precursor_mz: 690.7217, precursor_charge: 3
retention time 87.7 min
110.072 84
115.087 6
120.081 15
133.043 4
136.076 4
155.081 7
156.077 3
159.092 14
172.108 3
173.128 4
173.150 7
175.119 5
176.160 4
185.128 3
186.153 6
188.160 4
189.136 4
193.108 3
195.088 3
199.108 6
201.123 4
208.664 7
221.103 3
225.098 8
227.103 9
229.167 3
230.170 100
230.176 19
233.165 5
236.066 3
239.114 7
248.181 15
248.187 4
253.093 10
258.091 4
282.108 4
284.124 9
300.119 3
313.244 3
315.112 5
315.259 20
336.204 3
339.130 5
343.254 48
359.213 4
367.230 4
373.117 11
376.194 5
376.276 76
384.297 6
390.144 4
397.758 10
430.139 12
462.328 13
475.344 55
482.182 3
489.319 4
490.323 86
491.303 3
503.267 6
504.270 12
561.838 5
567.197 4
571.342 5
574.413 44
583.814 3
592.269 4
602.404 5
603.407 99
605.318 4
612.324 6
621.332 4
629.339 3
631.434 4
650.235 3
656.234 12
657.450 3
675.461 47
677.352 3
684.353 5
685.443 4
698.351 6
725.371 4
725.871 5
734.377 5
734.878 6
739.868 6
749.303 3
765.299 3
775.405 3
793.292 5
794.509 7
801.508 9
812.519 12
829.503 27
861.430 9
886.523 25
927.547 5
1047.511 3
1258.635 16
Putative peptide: (tmt)-LFLPEGPC(cam)DHTVVK(tmt)
Estimated confidence: 0.99
Modifications: a TMT 6/10/11-plex tag on the N-terminus, carbamidomethylation on C8 and a TMT 6/10/11-plex tag on K14
Formula: C89[13C]8H154N20[15N]2O25S
Theoretical neutral mass: 2069.1385 Da
Bonds covered: 11 of 13
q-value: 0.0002
From protein: Superkiller complex protein 2 (SKIC2, Q15477)
Protein positions: 906-919
Species: Homo sapiens
Residues whose order the peaks leave open: P4-E5, P7-C8
Peaks accounted for: 110.072 -> Imm-H; 120.081 -> Imm-F; 133.043 -> Imm-C(cam); 155.081 -> int. GP; 173.128 -> int. TV-CO; 199.108 -> int. PE-CO; 201.123 -> int. TV; 221.103 -> int. HT-H2O; 225.098 -> int. DH-CO; 227.103 -> int. PE; 230.170 -> whole tag; 239.114 -> int. HT; 253.093 -> int. DH; 258.091 -> int. PC(cam); 284.124 -> int. PEG; 315.112 -> int. GPC(cam); 315.259 -> a(1); 343.254 -> b(1); 373.117 -> int. PC(cam)D; 376.276 -> y(1); 397.758 -> y(5)-H2O(2+); 430.139 -> int. GPC(cam)D; 462.328 -> a(2); 475.344 -> y(2); 490.323 -> b(2); 574.413 -> y(3); 583.814 -> y(8)-H2O(2+); 603.407 -> b(3); 612.324 -> y(9)-H2O(2+); 621.332 -> y(9)(2+); 656.234 -> int. PEGPC(cam)D; 657.450 -> y(4)-H2O; 675.461 -> y(4); 698.351 -> b(10)(2+); 725.371 -> y(11)-H2O(2+); 725.871 -> y(11)-H2O(2+)+i; 734.377 -> y(11)(2+); 734.878 -> y(11)(2+)+i; 739.868 -> b(11)-H2O(2+); 794.509 -> y(5)-H2O; 801.508 -> a(5); 812.519 -> y(5); 829.503 -> b(5); 886.523 -> b(6); 927.547 -> y(6); 1258.635 -> b(9)

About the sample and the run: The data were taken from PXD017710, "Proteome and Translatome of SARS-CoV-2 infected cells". Taxon: Homo sapiens. Experimental condition: run type: fraction series; material: cells; fraction: 5. The sample was digested using trypsin. Fragmentation by HCD; spectra measured on Q Exactive HF.